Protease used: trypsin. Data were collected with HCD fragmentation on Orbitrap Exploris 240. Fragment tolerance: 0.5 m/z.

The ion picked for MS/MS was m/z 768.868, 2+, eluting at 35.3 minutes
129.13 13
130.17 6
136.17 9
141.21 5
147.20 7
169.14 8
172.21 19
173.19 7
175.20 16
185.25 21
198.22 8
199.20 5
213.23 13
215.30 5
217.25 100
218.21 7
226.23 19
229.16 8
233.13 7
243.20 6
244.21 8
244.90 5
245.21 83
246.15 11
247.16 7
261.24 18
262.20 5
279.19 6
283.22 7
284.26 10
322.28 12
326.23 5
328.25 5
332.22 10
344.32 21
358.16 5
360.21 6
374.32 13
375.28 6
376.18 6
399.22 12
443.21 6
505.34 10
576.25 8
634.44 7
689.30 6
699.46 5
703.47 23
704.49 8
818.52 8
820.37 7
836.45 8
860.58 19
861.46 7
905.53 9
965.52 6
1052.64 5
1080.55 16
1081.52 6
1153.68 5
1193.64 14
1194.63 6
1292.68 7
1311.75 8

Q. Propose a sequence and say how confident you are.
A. {"MLVLDESDEMLNK": "confident"}

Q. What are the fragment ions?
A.
ion	m/z
y1	147.20
y2	261.24
y3	374.32
y4	505.34
y5	634.44
y7	836.45
y8	965.52
y9	1080.55
y10	1193.64
y11	1292.68
y12^2+	703.47
b2	245.21
b3	344.32
y1-18	129.13
y2-18	243.20
y2-17	244.21
y7-18	818.52
b3-18	326.23
a2	217.25
y9 isotope	1081.52
y10 isotope	1194.63